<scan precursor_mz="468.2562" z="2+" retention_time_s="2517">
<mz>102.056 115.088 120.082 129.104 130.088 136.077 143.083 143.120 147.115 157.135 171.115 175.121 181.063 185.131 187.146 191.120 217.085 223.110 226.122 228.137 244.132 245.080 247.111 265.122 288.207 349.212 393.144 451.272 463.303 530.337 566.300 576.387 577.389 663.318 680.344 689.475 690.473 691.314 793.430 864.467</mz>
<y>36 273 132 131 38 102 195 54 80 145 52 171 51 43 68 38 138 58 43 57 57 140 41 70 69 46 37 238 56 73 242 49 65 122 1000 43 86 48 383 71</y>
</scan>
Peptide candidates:
#1 AAINDYLR (0.99)
Matched intensity: 65%
Backbone bonds with an ion: 7 of 7
Observed mass: 934.498 Da
Order taken from the database: none
What each peak is:
mz,ion
175.121,y1
288.207,y2
451.272,y3
566.300,y4
680.344,y5
793.430,y6
864.467,y7
143.083,b2
663.318,y5-NH3
115.088,a2
157.135,int AI-CO
185.131,int AI
228.137,int IN
393.144,int NDY
136.077,immonium Y

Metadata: Experimental condition: material: bacterial cells; medium: meat simulation medium; time: exponential growth phase. Protease: trypsin. MS2 spectra: HCD, acquired on Q Exactive HF-X.